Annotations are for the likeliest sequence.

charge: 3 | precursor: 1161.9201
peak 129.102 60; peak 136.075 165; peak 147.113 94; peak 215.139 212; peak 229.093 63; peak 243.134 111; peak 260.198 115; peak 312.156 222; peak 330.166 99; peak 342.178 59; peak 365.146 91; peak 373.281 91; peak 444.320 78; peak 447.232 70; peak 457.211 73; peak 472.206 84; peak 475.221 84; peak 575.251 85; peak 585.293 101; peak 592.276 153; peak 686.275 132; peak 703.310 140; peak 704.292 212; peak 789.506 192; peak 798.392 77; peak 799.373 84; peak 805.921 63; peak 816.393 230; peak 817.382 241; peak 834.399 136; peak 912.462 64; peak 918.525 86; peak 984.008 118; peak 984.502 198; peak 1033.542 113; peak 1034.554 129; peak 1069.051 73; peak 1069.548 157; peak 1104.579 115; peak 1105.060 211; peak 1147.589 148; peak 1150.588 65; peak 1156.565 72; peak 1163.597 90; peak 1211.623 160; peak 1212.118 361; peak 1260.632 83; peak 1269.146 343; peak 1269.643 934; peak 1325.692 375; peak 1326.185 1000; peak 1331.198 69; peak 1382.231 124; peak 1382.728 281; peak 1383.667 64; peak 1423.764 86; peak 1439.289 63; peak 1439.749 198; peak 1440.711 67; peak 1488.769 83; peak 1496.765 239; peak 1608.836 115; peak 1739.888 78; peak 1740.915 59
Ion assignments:
147.113 → y1
260.198 → y2
373.281 → y3
444.320 → y4
918.525 → y8
1033.542 → y9
1147.589 → y10
1608.836 → y14
1739.888 → y15
984.008 → y17 2+
1069.051 → y19 2+
1104.579 → y20 2+
1211.623 → y22 2+
1269.146 → y23 2+
1325.692 → y24 2+
1382.231 → y25 2+
243.134 → b2
330.166 → b3
834.399 → b7
129.102 → y1-H2O
1260.632 → y23-NH3 2+
312.156 → b3-H2O
475.221 → b4-H2O
703.310 → b6-H2O
704.292 → b6-NH3
816.393 → b7-H2O
817.382 → b7-NH3
215.139 → a2
229.093 → internal-NN
342.178 → internal-NNL
365.146 → internal-SYN
136.075 → Imm-Y
984.502 → y17 2+ iso1
1034.554 → y9 iso1
1069.548 → y19 2+ iso1
1212.118 → y22 2+ iso1
1269.643 → y23 2+ iso1
1326.185 → y24 2+ iso1
1382.728 → y25 2+ iso1
Top hit: ELSYNNLLDVDAAVNLMGEFKNDEPTFAILK (prob. 98%)
PTMs: none | Calculated monoisotopic mass: 3482.7279 Da | Share of listed intensity explained: 75% | Backbone bonds with an ion: 18 of 30 | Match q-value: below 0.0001 | Neutral mass: 3482.738 Da | Residues whose order the peaks leave open: E1-L2, Y4-N6, V10-D11, A13-V14, N15-L16, G18-K21, E24-F27

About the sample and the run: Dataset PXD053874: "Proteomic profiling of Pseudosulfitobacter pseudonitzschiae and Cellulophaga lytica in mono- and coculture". Species listed for the study: Cellulophaga lytica and Pseudosulfitobacter pseudonitzschiae. Experimental condition: material: cells from agar colonies; medium: RMAR agar (1.2% agar). Protease for the digest: trypsin. Spectra were acquired by HCD fragmentation; the instrument was Orbitrap Exploris 480.